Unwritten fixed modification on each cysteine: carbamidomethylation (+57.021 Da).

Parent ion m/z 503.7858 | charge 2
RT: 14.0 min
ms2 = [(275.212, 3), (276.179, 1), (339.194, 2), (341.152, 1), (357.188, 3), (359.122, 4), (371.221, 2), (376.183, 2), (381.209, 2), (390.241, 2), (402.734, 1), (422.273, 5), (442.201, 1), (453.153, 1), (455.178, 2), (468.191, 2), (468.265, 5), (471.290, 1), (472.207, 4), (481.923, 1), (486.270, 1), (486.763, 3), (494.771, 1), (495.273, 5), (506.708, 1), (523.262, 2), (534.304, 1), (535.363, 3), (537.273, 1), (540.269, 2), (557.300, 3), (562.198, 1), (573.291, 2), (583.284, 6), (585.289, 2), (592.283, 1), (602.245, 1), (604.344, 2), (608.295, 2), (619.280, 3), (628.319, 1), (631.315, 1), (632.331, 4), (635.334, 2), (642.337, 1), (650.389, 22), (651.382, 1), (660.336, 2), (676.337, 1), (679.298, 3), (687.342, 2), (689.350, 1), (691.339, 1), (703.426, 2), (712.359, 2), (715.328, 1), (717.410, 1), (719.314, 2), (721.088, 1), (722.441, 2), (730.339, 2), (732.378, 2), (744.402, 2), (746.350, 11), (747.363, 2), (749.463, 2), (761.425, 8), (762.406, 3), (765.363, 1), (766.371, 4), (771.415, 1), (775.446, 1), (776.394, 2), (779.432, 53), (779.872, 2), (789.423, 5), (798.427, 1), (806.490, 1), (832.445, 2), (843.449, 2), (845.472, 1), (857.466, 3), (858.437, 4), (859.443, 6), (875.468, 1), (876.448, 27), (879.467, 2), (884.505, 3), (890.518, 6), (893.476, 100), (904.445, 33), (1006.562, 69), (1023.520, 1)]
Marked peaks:
275.21	y2
422.27	y3
535.36	y4
650.39	y5
779.43	y6
893.48	y7
472.21	b4
585.29	b5
761.43	y6-18
762.41	y6-17
875.47	y7-18
876.45	y7-17
455.18	b4-17
715.33	b6-17
495.27	p-17(2+)
1006.56	p
359.12	int(NED)
Best match: LNEDLFKK [very strong]
Mods: none | Formula: C46H75N11O14 | Precursor mass error: +7.5 ppm | Matched intensity: 62% | Bonds covered: 6 of 7 | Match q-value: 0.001 | Observed mass: 1005.557 Da | Residues the ladder does not order: none

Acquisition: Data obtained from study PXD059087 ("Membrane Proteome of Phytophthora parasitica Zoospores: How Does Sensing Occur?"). The sample was taken from Phytophthora nicotianae. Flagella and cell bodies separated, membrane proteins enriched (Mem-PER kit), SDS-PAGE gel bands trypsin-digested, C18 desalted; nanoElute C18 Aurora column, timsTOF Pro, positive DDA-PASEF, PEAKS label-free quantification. Sample conditions: material: zoospore flagella membrane fraction; time: zoospore stage; medium: V8 liquid medium, then 2% water agar for 7 days, zoospores released in water; extract: membrane-enriched (Mem-PER), SDS-PAGE gel band in-gel tryptic digest. Enzyme used for proteolysis: trypsin. Measurements were performed with timsTOF Pro as the instrument.